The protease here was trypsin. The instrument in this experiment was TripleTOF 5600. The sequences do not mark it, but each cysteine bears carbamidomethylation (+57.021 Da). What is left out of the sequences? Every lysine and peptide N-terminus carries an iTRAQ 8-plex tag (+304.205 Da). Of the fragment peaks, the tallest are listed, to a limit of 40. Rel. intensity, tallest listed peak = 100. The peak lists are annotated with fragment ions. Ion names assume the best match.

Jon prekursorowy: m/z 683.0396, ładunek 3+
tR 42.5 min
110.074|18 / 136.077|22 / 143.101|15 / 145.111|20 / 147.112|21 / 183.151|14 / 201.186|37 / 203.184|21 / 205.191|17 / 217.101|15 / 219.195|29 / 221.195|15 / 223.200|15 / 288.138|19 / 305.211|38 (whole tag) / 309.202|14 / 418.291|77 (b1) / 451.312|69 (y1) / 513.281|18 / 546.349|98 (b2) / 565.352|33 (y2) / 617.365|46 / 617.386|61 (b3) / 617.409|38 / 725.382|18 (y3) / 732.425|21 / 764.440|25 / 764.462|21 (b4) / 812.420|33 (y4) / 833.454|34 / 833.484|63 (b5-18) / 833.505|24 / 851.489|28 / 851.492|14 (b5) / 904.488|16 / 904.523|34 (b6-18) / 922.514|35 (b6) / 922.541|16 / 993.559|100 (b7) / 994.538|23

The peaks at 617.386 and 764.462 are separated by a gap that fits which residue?
Subtraction gives 147.076, which matches the residue mass of phenylalanine (F) (147.068).

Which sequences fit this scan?
LQAFSAAIESCNK
Probability: 99%

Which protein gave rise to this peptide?
peptidylprolyl isomerase (FKBP4, A0ABI7Z705), residues 332 to 344.

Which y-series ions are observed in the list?
y1, y2, y3 and y4.

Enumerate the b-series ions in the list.
b1, b2, b3, b4, b5, b6 and b7.